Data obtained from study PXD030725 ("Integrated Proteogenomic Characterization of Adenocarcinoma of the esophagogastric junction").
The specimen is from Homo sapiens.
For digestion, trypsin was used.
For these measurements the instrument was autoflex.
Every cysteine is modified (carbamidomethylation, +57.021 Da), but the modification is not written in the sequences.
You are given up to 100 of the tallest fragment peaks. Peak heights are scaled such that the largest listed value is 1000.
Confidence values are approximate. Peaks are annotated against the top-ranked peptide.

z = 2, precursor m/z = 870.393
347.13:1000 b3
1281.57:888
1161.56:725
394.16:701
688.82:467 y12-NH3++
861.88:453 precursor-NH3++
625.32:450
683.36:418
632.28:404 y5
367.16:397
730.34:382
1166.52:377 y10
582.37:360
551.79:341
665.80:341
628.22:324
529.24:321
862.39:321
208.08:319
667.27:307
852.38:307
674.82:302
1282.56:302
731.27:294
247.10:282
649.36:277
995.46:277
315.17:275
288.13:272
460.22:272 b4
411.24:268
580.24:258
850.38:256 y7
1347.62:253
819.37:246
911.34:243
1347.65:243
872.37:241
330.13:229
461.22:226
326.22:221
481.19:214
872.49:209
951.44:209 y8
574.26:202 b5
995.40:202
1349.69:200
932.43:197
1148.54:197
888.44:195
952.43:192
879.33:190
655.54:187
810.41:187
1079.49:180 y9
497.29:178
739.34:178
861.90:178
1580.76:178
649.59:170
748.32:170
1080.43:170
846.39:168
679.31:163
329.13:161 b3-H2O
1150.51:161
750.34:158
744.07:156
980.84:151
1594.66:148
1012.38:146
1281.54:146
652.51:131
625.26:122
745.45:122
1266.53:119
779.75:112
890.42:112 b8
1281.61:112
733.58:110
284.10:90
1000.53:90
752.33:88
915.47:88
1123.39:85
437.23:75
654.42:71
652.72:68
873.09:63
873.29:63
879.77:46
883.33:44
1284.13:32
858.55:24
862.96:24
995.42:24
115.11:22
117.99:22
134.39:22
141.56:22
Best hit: CSVINSQTFATCHSK
Probability correct: 99%
Other contenders: none
Modified residues: only the fixed ones | Elemental formula: C71H114N22O25S2 | Theoretical neutral mass: 1738.7767 Da | Intensity explained: 18% | Order not shown by the fragments: C1-V3, F9-A10, T11-K15
Probable co-eluting peptide: TYEWSSEEEEPVKK [z=2] - b4 580.24, b5 667.27, b8 1012.38, y10 1161.56, y11 1347.65